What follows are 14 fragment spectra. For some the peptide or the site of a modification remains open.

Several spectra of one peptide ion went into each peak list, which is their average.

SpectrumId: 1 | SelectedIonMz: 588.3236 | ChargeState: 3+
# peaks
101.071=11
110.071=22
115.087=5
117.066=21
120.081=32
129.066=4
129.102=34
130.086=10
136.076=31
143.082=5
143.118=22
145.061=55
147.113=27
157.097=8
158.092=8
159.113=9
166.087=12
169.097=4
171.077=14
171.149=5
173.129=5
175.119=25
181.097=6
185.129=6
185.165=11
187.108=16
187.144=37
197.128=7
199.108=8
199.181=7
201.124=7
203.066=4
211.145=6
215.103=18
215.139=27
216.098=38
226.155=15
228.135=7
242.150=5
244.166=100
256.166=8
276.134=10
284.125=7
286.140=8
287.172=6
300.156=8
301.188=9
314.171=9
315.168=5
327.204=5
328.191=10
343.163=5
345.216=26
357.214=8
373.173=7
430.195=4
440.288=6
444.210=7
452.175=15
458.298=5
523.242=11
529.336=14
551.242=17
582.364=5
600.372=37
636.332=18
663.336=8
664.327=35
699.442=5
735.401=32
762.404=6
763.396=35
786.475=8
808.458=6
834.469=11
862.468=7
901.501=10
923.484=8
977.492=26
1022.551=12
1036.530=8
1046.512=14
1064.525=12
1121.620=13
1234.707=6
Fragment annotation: 147.113 y(1), 244.166 y(2), 345.216 y(3), 458.298 y(4), 529.336 y(5), 600.372 y(6), 699.442 y(7), 786.475 y(8), 901.501 y(9), 145.061 b(2), 216.098 b(3), 315.168 b(4), 452.175 b(5), 551.242 b(6), 664.327 b(7), 763.396 b(8), 862.468 b(9), 977.492 b(10), 1064.525 b(11), 129.102 y(1)-18, 130.086 y(1)-17, 226.155 y(2)-18, 327.204 y(3)-18, 328.191 y(3)-17, 440.288 y(4)-18, 256.166 y(5)-18^2, 582.364 y(6)-18, 1046.512 b(11)-18, 117.066 a(2), 287.172 a(4), 523.242 a(6), 636.332 a(7), 735.401 a(8), 834.469 a(9), 1036.530 a(11), 101.071 int. GA-28, 115.087 int. AA-28, 129.066 int. GA, 143.082 int. AA, 159.113 int. SV-28, 169.097 int. SV-18, 181.097 int. TP-18, 185.129 int. AL, 187.108 int. SV, 187.144 int. LT-28, 197.128 int. LT-18, 199.108 int. TP, 203.066 int. DS, 215.103 int. VD, 215.139 int. LT, 228.135 int. GAV, 242.150 int. VAA, 314.171 int. VVD, 357.214 int. AALT, 373.173 int. DSVA
ID: SGAVDVIVVDSVAALTPK, carrying a sodium ion in place of a proton (+21.982 Da) at an undetermined site
Est. probability: 99%

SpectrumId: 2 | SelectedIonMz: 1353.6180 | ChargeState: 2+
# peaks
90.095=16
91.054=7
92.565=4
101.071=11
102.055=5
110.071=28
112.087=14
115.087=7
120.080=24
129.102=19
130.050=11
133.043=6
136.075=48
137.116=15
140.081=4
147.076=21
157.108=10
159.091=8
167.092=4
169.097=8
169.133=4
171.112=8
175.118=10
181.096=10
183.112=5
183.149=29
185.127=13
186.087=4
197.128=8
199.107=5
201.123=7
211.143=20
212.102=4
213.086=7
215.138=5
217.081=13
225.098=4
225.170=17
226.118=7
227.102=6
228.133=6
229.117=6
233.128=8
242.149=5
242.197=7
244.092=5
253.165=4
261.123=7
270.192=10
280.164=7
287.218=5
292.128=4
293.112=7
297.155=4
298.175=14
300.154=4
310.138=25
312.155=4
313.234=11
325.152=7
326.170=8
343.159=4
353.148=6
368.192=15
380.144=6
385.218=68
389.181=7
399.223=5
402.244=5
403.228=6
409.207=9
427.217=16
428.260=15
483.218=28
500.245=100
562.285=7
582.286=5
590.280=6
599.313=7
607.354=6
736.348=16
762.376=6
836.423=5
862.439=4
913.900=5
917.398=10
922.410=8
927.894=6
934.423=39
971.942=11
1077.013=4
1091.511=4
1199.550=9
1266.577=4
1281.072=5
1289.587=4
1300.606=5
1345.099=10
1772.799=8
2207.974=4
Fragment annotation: 147.076 y(1), 310.138 y(2), 736.348 y(6), 1772.799 y(14), 270.192 b(2), 385.218 b(3), 500.245 b(4), 599.313 b(5), 762.376 b(6), 934.423 b(8), 130.050 y(1)-17, 292.128 y(2)-18, 293.112 y(2)-17, 253.165 b(2)-17, 368.192 b(3)-17, 483.218 b(4)-17, 582.286 b(5)-17, 917.398 b(8)-17, 927.894 b(15)-17^2, 242.197 a(2), 1345.099 precursor-17^2, 169.133 int. VP-28, 183.112 int. IS-18, 183.149 int. PI-28, 197.128 int. VP, 201.123 int. IS, 211.143 int. PI, 217.081 int. SE, 228.133 int. NL, 229.117 int. LD, 280.164 int. PIS-18, 298.175 int. PIS, 380.144 int. SEY, 427.217 int. PISE, 590.280 int. PISEY, 101.071 immonium Q, 102.055 immonium E, 112.087 immonium R-17, 120.080 immonium F, 133.043 immonium C(cam), 136.075 immonium Y
ID: RLDDVYGDRNLFC[Carbamidomethyl]SC[Carbamidomethyl]VPISEYQ
Est. probability: 90%

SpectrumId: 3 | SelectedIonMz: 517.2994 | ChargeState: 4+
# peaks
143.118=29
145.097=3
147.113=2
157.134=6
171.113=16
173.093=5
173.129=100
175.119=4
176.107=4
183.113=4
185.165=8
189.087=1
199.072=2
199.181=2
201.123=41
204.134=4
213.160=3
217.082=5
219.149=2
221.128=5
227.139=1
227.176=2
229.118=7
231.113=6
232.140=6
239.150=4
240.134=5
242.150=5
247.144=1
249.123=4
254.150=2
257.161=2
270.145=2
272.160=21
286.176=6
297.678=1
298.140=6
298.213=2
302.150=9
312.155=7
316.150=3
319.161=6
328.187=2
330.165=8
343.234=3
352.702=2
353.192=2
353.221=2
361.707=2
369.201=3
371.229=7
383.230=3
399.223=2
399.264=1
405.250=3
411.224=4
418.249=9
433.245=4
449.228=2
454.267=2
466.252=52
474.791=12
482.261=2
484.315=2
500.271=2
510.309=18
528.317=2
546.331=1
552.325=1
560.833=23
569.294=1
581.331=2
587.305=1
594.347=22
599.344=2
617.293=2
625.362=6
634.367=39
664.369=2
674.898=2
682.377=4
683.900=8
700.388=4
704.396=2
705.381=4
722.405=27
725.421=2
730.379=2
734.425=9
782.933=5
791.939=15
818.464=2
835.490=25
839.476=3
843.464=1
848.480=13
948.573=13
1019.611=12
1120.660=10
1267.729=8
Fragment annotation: 175.119 y(1), 232.140 y(2), 369.201 y(3), 466.252 y(4), 594.347 y(5), 297.678 y(5)^2, 722.405 y(6), 361.707 y(6)^2, 835.490 y(7), 418.249 y(7)^2, 948.573 y(8), 474.791 y(8)^2, 1019.611 y(9), 510.309 y(9)^2, 1120.660 y(10), 560.833 y(10)^2, 1267.729 y(11), 634.367 y(11)^2, 683.900 y(12)^2, 734.425 y(13)^2, 791.939 y(14)^2, 848.480 y(15)^2, 201.123 b(2), 272.160 b(3), 371.229 b(4), 484.315 b(5), 599.344 b(6), 700.388 b(7), 449.228 y(4)-17, 705.381 y(6)-17, 353.192 y(6)-17^2, 818.464 y(7)-17, 552.325 y(10)-17^2, 625.362 y(11)-18^2, 674.898 y(12)-18^2, 725.421 y(13)-18^2, 782.933 y(14)-18^2, 839.476 y(15)-18^2, 183.113 b(2)-18, 254.150 b(3)-18, 353.221 b(4)-18, 581.331 b(6)-18, 682.377 b(7)-18, 173.129 a(2), 343.234 a(4), 143.118 int. AV-28, 145.097 int. TA-28, 171.113 int. AV, 173.093 int. TA, 185.165 int. VL-28, 189.087 int. DT-28, 199.072 int. DT-18, 199.181 int. LL-28, 213.160 int. VL, 217.082 int. DT, 219.149 int. VF-28, 221.128 int. FT-28, 227.176 int. LL, 229.118 int. LD, 231.113 int. FT-18, 242.150 int. LQ, 247.144 int. VF, 249.123 int. FT, 257.161 int. QK, 286.176 int. TAL, 298.140 int. DTV-18, 298.213 int. ALL, 312.155 int. LDT-18, 316.150 int. DTV, 328.187 int. VLD, 330.165 int. LDT, 399.223 int. AVLD, 399.264 int. TALL, 433.245 int. FTAL
ID: SLAVLDTVFTALLQKPHGR
Est. probability: 99%

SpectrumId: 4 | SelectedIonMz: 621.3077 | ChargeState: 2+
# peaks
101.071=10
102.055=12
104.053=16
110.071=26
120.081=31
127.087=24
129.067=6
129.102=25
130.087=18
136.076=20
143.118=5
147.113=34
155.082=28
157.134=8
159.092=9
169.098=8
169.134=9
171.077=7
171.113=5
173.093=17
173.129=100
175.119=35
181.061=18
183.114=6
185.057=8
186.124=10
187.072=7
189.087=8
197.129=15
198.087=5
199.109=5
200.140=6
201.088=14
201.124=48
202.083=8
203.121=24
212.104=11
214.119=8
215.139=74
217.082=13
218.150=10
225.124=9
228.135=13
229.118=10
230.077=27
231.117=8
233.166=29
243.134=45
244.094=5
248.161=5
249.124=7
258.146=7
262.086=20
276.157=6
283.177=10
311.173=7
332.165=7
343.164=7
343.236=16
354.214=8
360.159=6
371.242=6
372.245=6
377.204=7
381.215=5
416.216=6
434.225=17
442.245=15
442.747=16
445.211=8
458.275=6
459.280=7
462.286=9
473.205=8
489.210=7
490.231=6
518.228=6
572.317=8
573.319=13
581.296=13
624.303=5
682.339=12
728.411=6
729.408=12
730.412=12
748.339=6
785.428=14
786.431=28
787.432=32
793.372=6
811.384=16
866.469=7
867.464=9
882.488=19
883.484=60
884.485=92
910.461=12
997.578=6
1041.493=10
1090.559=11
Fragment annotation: 147.113 y(1), 276.157 y(2), 377.204 y(3), 434.225 y(4), 581.296 y(5), 682.339 y(6), 811.384 y(7), 910.461 y(8), 1041.493 y(9), 201.124 b(2), 332.165 b(3), 129.102 y(1)-18, 130.087 y(1)-17, 258.146 y(2)-18, 416.216 y(4)-18, 793.372 y(7)-18, 183.114 b(2)-18, 173.129 a(2), 360.159 int. MVE, 102.055 immonium E, 104.053 immonium M, 120.081 immonium F
ID: SIMVETFGTEK
Est. probability: 99%

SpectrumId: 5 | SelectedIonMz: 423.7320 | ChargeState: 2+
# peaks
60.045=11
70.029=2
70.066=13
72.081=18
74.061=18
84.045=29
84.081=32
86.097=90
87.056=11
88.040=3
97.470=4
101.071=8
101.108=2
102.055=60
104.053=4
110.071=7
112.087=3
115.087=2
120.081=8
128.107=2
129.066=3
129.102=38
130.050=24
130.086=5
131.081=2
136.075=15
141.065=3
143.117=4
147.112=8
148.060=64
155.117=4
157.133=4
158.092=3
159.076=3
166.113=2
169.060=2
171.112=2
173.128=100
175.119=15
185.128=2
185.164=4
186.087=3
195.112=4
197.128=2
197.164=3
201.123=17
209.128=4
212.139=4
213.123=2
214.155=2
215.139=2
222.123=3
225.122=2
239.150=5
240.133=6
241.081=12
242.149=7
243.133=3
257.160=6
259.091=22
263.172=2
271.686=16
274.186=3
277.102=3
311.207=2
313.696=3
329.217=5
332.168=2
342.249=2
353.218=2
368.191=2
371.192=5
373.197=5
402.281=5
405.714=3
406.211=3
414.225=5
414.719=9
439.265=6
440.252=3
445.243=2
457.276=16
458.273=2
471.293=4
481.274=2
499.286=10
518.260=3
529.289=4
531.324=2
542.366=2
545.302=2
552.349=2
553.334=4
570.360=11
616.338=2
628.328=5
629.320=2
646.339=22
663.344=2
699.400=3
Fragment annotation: 148.060 y(1), 277.102 y(2), 646.339 y(5), 201.123 b(2), 329.217 b(3), 457.276 b(4), 570.360 b(5), 699.400 b(6), 130.050 y(1)-18, 259.091 y(2)-18, 628.328 y(5)-18, 311.207 b(3)-18, 439.265 b(4)-18, 440.252 b(4)-17, 552.349 b(5)-18, 553.334 b(5)-17, 60.045 a(1), 173.128 a(2), 542.366 a(5), 214.155 int. QL-28, 215.139 int. LE-28, 225.122 int. LE-18, 242.149 int. QL, 243.133 int. LE, 257.160 int. KQ, 371.192 int. QLE, 499.286 int. KQLE, 84.045 immonium E-18, 84.081 immonium K-17, 86.097 immonium L/I, 101.071 immonium Q, 101.108 immonium K, 102.055 immonium E, 458.273 b(4) isotope
ID: SLKQLEE
Est. probability: 98%

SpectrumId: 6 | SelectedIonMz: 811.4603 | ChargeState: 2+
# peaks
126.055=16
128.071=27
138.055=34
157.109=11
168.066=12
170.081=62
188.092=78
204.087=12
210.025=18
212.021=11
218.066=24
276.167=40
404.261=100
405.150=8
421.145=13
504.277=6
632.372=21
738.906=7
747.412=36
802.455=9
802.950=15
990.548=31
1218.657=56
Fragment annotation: 404.261 y(3), 632.372 y(5), 990.548 b(9), 1218.657 b(11), 802.455 precursor-18^2, 802.950 precursor-17^2
ID: RHNIVAIADIDTRK
Est. probability: 60%

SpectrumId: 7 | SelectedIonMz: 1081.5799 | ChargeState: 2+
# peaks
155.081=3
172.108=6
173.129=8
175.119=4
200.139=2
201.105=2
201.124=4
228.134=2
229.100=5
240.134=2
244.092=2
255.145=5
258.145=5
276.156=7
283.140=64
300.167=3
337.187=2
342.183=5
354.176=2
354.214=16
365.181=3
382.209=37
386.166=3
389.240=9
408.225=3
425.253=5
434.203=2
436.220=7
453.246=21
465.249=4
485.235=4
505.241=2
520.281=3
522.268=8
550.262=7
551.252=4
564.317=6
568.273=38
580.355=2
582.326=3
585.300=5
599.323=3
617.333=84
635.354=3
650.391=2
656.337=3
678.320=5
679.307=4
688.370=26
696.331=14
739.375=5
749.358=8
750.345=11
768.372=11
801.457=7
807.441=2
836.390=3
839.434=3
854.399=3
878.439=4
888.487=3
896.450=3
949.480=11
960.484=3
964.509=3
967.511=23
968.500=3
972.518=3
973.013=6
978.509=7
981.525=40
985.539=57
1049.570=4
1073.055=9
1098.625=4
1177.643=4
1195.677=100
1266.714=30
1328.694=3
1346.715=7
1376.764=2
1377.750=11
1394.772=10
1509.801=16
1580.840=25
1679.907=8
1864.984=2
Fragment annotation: 276.156 y(2), 389.240 y(3), 520.281 y(4), 617.333 y(5), 688.370 y(6), 801.457 y(7), 888.487 y(8), 985.539 y(9), 1098.625 y(10), 1195.677 y(11), 1266.714 y(12), 1394.772 y(13), 1509.801 y(14), 1580.840 y(15), 1679.907 y(16), 1864.984 y(18), 981.525 y(19)^2, 201.124 b(2), 582.326 b(6), 896.450 b(9), 258.145 y(2)-18, 599.323 y(5)-18, 1376.764 y(13)-18, 1377.750 y(13)-17, 972.518 y(19)-18^2, 973.013 y(19)-17^2, 337.187 b(4)-18, 465.249 b(5)-18, 564.317 b(6)-18, 635.354 b(7)-18, 878.439 b(9)-18, 949.480 b(10)-18, 173.129 a(2), 155.081 int. PG, 200.139 int. QV-28, 201.105 int. PM-28, 228.134 int. QV, 229.100 int. PM, 244.092 int. DQ, 283.140 int. PGQ, 342.183 int. PML, 382.209 int. PGQV, 386.166 int. ADQA, 453.246 int. PGQVA, 568.273 int. PGQVAD
ID: SIPGQVADQAPLPSLAPMLEK
Est. probability: 99%

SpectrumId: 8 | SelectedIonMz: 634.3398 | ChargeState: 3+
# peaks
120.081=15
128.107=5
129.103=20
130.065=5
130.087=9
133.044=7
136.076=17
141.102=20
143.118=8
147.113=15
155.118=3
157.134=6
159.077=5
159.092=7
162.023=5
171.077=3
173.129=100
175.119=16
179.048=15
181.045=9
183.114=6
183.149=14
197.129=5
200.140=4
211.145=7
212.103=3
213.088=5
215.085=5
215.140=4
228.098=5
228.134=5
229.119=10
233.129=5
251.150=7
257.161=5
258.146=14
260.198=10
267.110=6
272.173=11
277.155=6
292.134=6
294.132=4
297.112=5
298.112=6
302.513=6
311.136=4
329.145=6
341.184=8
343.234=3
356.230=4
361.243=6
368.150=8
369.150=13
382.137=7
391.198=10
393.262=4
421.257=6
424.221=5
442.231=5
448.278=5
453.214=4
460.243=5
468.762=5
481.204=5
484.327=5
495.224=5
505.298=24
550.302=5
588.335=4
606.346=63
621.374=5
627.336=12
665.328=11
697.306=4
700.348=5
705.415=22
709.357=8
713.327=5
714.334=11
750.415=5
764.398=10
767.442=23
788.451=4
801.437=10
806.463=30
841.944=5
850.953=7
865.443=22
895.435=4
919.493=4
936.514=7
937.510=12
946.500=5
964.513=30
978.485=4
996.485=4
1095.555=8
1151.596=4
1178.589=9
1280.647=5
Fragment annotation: 147.113 y(1), 260.198 y(2), 361.243 y(3), 448.278 y(4), 505.298 y(5), 606.346 y(6), 705.415 y(7), 806.463 y(8), 937.510 y(9), 1151.596 y(11), 1280.647 y(12), 709.357 y(13)^2, 850.953 y(16)^2, 258.146 b(3), 621.374 b(6), 750.415 b(7), 865.443 b(8), 964.513 b(9), 1095.555 b(10), 129.103 y(1)-18, 130.087 y(1)-17, 343.234 y(3)-18, 588.335 y(6)-18, 788.451 y(8)-18, 919.493 y(9)-18, 700.348 y(13)-18^2, 841.944 y(16)-18^2, 183.114 b(2)-18, 424.221 b(8)-18^2, 946.500 b(9)-18, 1178.589 b(11)-18, 173.129 a(2), 936.514 a(9), 159.077 int. TG, 197.129 int. TL-18, 215.140 int. TL, 251.150 int. LH, 267.110 int. HE, 382.137 int. HED, 421.257 int. GLLH, 481.204 int. HEDV, 495.224 int. LHED
ID: SLGLLHEDVMTVTGSTLK
Est. probability: 99%

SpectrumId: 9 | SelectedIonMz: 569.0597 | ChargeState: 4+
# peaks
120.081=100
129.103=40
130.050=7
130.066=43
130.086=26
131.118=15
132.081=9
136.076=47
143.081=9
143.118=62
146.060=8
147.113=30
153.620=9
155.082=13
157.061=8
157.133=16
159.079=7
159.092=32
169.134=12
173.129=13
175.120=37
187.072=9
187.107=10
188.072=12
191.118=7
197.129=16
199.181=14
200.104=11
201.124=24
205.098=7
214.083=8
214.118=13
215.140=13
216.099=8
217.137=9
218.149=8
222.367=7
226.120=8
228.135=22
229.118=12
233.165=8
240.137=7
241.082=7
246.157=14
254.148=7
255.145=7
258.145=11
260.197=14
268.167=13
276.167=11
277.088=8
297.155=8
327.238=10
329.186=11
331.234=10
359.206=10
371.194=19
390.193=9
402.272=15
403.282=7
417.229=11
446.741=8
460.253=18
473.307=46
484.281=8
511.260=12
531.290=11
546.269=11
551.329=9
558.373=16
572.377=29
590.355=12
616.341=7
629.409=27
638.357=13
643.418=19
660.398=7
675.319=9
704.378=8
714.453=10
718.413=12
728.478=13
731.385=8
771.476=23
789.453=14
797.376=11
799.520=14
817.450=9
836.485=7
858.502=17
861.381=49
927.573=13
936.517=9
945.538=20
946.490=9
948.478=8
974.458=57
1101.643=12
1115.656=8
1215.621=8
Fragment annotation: 147.113 y(1), 260.197 y(2), 331.234 y(3), 402.272 y(4), 473.307 y(5), 572.377 y(6), 643.418 y(7), 714.453 y(8), 771.476 y(9), 858.502 y(10), 945.538 y(11), 1115.656 y(13), 417.229 b(3), 546.269 b(4), 675.319 b(5), 861.381 b(7), 974.458 b(8), 1215.621 b(11), 129.103 y(1)-18, 130.086 y(1)-17, 797.376 b(7)-64, 200.104 int. GAA, 214.118 int. AAA, 216.099 int. SGA, 240.137 int. GIS-18, 258.145 int. GIS, 329.186 int. AGIS, 403.282 y(4) isotope
ID: RLM[Oxidation]EEEGILAGISSGAAVAAALK
Est. probability: 99%

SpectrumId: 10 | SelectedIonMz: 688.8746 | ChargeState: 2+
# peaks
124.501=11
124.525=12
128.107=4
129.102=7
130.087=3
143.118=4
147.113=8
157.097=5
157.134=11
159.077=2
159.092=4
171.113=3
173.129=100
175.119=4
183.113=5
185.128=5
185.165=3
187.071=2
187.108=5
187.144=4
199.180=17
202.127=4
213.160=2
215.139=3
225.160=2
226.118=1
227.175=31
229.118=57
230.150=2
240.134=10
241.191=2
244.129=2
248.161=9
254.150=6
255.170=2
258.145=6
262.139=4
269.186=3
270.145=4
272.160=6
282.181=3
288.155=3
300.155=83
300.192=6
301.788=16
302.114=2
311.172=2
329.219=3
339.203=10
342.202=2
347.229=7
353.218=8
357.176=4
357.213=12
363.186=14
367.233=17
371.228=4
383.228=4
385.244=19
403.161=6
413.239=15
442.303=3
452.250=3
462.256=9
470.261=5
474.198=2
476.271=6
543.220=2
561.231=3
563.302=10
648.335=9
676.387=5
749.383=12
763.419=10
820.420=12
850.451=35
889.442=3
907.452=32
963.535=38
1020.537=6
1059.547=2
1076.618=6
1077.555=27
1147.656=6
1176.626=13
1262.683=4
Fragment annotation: 147.113 y(1), 248.161 y(2), 347.229 y(3), 462.256 y(4), 648.335 y(5), 749.383 y(6), 820.420 y(7), 907.452 y(8), 1020.537 y(9), 1077.555 y(10), 1176.626 y(11), 300.192 b(3), 357.213 b(4), 129.102 y(1)-18, 130.087 y(1)-17, 230.150 y(2)-18, 329.219 y(3)-18, 889.442 y(8)-18, 1059.547 y(10)-18, 183.113 b(2)-18, 282.181 b(3)-18, 339.203 b(4)-18, 173.129 a(2), 240.134 int. GLS-18, 254.150 int. LSA-18, 258.145 int. GLS, 272.160 int. LSA, 403.161 int. TWD, 474.198 int. ATWD, 159.092 immonium W
ID: SIVGLSATWDVTK
Est. probability: 99%

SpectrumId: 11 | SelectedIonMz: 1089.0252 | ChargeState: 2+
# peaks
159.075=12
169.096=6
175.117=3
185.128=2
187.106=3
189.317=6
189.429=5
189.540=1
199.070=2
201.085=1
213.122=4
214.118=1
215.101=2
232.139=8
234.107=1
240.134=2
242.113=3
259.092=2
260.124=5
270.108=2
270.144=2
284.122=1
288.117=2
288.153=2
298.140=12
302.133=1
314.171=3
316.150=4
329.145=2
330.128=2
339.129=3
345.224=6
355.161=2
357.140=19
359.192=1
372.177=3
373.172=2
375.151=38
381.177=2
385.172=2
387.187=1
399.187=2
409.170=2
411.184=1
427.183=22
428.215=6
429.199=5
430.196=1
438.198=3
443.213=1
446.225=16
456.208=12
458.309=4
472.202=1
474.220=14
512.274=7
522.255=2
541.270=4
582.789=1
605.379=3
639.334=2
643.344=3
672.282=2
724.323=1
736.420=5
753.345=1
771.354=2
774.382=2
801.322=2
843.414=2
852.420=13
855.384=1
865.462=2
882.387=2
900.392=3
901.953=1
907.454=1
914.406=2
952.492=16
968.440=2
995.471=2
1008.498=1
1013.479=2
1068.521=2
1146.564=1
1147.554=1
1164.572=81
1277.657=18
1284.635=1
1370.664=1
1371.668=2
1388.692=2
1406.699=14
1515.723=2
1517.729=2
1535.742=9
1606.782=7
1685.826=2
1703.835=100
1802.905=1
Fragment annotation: 175.117 y(1), 232.139 y(2), 345.224 y(3), 458.309 y(4), 605.379 y(5), 736.420 y(6), 865.462 y(7), 952.492 y(8), 1164.572 y(10), 582.789 y(10)^2, 1277.657 y(11), 639.334 y(11)^2, 1406.699 y(12), 1535.742 y(13), 1606.782 y(14), 1703.835 y(15), 852.420 y(15)^2, 1802.905 y(16), 901.953 y(16)^2, 159.075 b(2), 260.124 b(3), 375.151 b(4), 474.220 b(5), 771.354 b(8), 900.392 b(9), 1013.479 b(10), 1146.564 y(10)-18, 1147.554 y(10)-17, 1388.692 y(12)-18, 1517.729 y(13)-18, 1685.826 y(15)-18, 843.414 y(15)-18^2, 242.113 b(3)-18, 357.140 b(4)-18, 456.208 b(5)-18, 753.345 b(8)-18, 882.387 b(9)-18, 995.471 b(10)-18, 446.225 a(5), 169.096 int. PA, 187.106 int. DV-28, 201.085 int. AE, 215.101 int. DV, 259.092 int. EE, 270.108 int. ATD-18, 288.117 int. ATD, 298.140 int. PAE, 316.150 int. TDV, 330.128 int. AEE, 372.177 int. EEL, 387.187 int. ATDV, 427.183 int. PAEE, 443.213 int. AEEL
ID: SATDVPAEELPDSEMFLLGR
Est. probability: 99%

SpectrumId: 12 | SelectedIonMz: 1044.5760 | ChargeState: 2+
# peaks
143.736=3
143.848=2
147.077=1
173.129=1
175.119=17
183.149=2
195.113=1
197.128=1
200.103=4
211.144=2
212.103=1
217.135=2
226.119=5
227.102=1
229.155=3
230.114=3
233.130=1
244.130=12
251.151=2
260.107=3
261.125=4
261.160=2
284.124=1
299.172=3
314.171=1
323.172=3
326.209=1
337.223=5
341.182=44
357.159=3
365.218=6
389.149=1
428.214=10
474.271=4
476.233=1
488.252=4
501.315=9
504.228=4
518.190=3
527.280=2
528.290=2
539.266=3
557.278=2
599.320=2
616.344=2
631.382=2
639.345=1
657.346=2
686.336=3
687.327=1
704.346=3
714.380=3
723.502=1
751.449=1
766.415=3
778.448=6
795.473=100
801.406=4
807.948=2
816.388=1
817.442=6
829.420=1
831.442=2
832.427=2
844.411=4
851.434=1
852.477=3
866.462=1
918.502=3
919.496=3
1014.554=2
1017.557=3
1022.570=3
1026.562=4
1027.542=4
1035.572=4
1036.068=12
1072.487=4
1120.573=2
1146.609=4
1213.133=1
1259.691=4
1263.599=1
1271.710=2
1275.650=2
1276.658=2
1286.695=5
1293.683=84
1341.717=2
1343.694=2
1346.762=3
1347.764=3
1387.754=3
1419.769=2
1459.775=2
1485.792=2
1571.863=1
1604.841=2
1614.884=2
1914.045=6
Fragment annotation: 175.119 y(1), 474.271 y(4), 817.442 y(7), 1293.683 y(11), 1604.841 y(14), 795.473 b(7), 1271.710 b(11), 1614.884 b(14), 807.948 b(14)^2, 1914.045 b(17), 687.327 y(6)-17, 1276.658 y(11)-17, 778.448 b(7)-17, 1035.572 precursor-18^2, 1036.068 precursor-17^2, 183.149 int. LP-28, 197.128 int. PV, 211.144 int. LP, 251.151 int. HL, 314.171 int. EIA
ID: RITLPVDPHLEITEIADR
Est. probability: 90%

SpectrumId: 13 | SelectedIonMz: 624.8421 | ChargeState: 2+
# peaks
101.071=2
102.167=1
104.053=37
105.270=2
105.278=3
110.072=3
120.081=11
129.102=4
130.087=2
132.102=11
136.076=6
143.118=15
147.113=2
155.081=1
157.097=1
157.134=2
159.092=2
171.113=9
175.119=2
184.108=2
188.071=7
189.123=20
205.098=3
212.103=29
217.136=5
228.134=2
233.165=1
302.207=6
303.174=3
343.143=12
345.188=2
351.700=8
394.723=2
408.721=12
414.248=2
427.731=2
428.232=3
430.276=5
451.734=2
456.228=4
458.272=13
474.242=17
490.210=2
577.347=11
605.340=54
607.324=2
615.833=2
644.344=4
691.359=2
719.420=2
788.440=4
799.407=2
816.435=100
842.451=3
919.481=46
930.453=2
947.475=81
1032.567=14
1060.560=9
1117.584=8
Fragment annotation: 132.102 y(1), 189.123 y(2), 302.207 y(3), 644.344 y(6), 345.188 b(3), 458.272 b(4), 605.340 b(5), 303.174 b(5)^2, 351.700 b(6)^2, 816.435 b(7), 408.721 b(7)^2, 947.475 b(8), 474.242 b(8)^2, 1060.560 b(9), 1117.584 b(10), 171.113 y(2)-18, 799.407 b(7)-17, 930.453 b(8)-17, 430.276 a(4), 577.347 a(5), 788.440 a(7), 919.481 a(8), 1032.567 a(9), 615.833 precursor-18^2, 184.108 int. PN-28, 212.103 int. PN, 343.143 int. PNM, 456.228 int. PNMI, 490.210 int. FPNM, 104.053 immonium M, 120.081 immonium F
ID: RSTIFPNMIGL
Est. probability: 99%

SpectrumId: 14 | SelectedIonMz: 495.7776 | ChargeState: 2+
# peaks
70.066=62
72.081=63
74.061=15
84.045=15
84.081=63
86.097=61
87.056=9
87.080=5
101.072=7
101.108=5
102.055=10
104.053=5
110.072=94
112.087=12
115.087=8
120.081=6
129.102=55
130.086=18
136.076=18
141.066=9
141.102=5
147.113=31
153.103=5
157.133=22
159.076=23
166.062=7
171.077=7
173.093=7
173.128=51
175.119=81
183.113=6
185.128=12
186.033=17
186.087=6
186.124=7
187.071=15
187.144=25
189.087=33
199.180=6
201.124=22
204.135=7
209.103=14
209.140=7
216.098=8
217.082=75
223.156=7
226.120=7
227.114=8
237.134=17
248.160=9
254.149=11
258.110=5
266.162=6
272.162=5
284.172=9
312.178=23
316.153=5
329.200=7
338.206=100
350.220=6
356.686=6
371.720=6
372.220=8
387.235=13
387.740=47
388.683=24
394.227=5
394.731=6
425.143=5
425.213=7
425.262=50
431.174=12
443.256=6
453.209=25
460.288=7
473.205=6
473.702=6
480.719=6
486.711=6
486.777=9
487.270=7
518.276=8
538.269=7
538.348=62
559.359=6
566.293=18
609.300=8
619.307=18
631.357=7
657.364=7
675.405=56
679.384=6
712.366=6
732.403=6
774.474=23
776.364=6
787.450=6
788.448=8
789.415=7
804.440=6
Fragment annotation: 175.119 y(1), 312.178 y(2), 425.262 y(3), 538.348 y(4), 675.405 y(5), 338.206 y(5)^2, 774.474 y(6), 387.740 y(6)^2, 217.082 b(2), 316.153 b(3), 453.209 b(4), 566.293 b(5), 679.384 b(6), 443.256 y(7)-18^2, 189.087 a(2), 425.213 a(4), 486.777 precursor-18^2, 487.270 precursor-17^2, 209.140 int. VH-28, 237.134 int. VH, 350.220 int. VHL, 72.081 immonium V, 84.045 immonium E-18, 86.097 immonium L/I, 102.055 immonium E, 110.072 immonium H, 112.087 immonium R-17
ID: SEVHLIHR
Est. probability: 99%

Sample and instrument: The biological material was derived from Escherichia coli. The method of fragmentation was HCD.